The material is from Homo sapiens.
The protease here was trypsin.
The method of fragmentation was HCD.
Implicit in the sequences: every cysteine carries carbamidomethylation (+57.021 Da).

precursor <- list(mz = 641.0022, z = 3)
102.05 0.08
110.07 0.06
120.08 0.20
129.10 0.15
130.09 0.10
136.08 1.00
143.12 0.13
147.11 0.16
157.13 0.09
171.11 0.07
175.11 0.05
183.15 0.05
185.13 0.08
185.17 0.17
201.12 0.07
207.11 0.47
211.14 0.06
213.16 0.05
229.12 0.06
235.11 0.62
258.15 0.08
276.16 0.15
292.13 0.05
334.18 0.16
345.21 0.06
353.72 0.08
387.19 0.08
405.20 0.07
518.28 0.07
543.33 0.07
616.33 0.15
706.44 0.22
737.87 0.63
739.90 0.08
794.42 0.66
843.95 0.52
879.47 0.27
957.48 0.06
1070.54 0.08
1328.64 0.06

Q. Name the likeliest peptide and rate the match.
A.
* YAVIGADLRDLSELEEK [99%]

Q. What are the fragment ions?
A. 102.05 [imm. E]; 129.10 [y1-H2O]; 130.09 [y1-NH3]; 136.08 [imm. Y]; 143.12 [int(AV-CO)]; 147.11 [y1]; 171.11 [int(AV)]; 185.17 [int(VI-CO)]; 201.12 [int(LS)]; 207.11 [a2]; 213.16 [int(VI)]; 229.12 [int(DL)]; 235.11 [b2]; 258.15 [y2-H2O]; 276.16 [y2]; 334.18 [b3]; 387.19 [y3-H2O]; 405.20 [y3]; 518.28 [y4]; 616.33 [y10^2+]; 737.87 [y13^2+]; 794.42 [y14^2+]; 843.95 [y15^2+]; 879.47 [y16^2+]